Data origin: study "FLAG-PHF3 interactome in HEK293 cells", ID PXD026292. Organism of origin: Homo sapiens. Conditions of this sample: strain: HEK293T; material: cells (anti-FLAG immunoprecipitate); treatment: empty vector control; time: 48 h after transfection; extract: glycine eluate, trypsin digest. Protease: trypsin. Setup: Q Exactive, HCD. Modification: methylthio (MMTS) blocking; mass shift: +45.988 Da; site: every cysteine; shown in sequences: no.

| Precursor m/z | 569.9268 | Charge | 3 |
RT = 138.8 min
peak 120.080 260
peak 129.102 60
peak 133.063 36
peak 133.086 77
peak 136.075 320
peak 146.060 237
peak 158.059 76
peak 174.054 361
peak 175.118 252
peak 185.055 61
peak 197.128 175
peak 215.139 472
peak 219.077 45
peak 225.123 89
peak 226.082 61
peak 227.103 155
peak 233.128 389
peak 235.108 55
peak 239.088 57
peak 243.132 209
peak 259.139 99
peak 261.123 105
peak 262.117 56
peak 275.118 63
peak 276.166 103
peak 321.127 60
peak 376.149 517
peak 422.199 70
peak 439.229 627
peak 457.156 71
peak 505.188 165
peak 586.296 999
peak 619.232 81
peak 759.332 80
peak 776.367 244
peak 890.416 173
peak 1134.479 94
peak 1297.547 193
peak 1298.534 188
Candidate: ELAPYDENW(kyn)FYTR
Match confidence: good, 90%
Chemical formula: C79H106N18O25; Monoisotopic mass: 1706.7577 Da; Mass error: +0.5 ppm; Backbone bonds with an ion: 9 of 12; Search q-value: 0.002; Neutral mass: 1706.759 Da; Stretches of unproven order: E1-L2, A3-P4, D6-E7
Explained peaks: 175.118 -> y1; 276.166 -> y2; 439.229 -> y3; 586.296 -> y4; 776.367 -> y5; 890.416 -> y6; 1134.479 -> y8; 1297.547 -> y9; 243.132 -> b2; 259.139 -> y2-NH3; 422.199 -> y3-NH3; 759.332 -> y5-NH3; 225.123 -> b2-H2O; 215.139 -> a2; 233.128 -> int(PY-CO); 261.123 -> int(PY); 376.149 -> int(PYD); 505.188 -> int(PYDE); 619.232 -> int(PYDEN); 120.080 -> Imm-F; 136.075 -> Imm-Y